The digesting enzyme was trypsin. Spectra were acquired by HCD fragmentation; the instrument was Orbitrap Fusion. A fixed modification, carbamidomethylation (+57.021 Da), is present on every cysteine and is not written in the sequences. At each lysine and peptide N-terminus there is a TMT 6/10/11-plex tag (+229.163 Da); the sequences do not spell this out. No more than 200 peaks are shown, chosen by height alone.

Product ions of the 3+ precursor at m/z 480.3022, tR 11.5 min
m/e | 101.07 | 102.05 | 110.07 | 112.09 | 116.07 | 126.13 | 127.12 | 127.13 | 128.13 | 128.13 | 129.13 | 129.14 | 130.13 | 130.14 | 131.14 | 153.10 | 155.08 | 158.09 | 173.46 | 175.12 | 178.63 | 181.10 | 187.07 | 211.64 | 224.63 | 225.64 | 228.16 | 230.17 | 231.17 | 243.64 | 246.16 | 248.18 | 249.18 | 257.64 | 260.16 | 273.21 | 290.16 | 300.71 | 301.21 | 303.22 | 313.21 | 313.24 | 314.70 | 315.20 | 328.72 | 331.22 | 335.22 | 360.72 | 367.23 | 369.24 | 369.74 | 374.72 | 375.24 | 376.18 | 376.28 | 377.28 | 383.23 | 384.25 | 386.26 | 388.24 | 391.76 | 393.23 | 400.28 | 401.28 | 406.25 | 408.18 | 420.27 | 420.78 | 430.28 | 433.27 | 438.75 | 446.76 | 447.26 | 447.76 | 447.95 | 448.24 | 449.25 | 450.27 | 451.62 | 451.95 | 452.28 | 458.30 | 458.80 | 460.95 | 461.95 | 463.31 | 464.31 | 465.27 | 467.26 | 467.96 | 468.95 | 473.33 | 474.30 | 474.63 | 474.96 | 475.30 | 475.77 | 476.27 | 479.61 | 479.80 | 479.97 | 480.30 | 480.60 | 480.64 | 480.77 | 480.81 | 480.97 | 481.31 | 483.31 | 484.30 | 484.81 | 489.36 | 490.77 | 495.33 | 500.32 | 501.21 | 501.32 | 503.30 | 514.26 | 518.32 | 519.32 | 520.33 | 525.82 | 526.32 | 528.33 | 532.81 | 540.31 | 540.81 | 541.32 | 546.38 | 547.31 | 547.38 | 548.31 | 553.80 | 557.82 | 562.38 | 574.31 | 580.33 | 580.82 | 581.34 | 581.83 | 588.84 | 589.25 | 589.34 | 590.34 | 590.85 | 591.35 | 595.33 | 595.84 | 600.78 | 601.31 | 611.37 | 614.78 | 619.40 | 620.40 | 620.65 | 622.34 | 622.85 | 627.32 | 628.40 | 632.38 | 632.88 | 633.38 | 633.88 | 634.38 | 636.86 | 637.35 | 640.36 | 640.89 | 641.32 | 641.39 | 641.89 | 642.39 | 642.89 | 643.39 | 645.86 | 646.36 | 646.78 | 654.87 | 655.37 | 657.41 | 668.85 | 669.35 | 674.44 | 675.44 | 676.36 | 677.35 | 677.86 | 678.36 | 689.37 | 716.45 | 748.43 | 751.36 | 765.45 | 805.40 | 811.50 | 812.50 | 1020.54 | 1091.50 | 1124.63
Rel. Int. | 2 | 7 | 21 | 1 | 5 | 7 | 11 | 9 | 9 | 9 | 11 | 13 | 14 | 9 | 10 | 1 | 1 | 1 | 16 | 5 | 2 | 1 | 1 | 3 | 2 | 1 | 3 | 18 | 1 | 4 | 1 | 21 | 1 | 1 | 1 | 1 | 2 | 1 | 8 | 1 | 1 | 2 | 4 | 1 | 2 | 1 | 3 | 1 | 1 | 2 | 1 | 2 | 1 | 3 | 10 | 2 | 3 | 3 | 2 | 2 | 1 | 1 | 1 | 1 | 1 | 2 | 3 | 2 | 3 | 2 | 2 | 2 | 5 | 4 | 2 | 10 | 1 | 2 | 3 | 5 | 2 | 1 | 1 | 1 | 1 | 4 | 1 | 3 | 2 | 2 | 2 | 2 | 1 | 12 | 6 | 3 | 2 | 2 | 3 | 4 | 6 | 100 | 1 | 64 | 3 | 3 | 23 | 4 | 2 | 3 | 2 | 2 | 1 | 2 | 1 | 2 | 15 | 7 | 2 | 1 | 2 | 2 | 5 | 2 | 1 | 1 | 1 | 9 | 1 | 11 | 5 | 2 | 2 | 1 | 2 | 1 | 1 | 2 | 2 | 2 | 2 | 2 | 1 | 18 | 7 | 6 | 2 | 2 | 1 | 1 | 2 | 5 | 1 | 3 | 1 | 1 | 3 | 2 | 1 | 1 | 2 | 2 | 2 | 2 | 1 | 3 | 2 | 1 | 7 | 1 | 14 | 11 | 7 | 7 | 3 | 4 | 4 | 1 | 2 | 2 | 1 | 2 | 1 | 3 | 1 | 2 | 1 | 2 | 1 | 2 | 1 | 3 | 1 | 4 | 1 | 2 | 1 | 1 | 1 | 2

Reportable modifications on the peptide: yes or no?
No, none.

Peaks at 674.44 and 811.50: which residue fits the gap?
Spacing 137.06 -> histidine (H), residue mass 137.06.

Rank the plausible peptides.
RLEHQGIK
Reliability: high, 99%

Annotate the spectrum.
480.30 p+++ | 480.64 p+++ iso1 | 480.97 p+++ iso2 | 110.07 imm(H) | 230.17 whole tag | 130.13 tag reporter | 129.14 tag reporter | 474.63 p-NH3+++ | 546.38 y3+ | 129.13 tag reporter | 127.12 tag reporter | 376.28 y1+ | 131.14 tag reporter | 128.13 tag reporter | 127.13 tag reporter | 130.14 tag reporter | 128.13 tag reporter | 102.05 imm(E) | 126.13 tag reporter | 474.96 p-NH3+++ iso1 | 447.26 b5++ | 611.37 b3-NH3+ | 314.70 b3++ | 447.76 b5++ iso1 | 765.45 b4+ | 383.23 b4++ | 674.44 y4+ | 475.30 p-NH3+++ iso2 | 748.43 b4-NH3+ | 475.77 b6++ | 489.36 y2+ | 547.38 y3+ iso1 | 101.07 imm(Q) | 476.27 b6++ iso1 | 374.72 b4-NH3++ | 811.50 y5+ | 377.28 y1+ iso1 | 438.75 b5-NH3++ | 467.26 b6-NH3++ | 628.40 b3+ | 518.32 y7-H2O++ | 231.17 whole tag iso1 | 474.30 p-H2O+++ | 675.44 y4+ iso1 | 657.41 y4-NH3+ | 812.50 y5+ iso1 | 406.25 y5++ | 315.20 b3++ iso1 | 112.09 imm(R-NH3)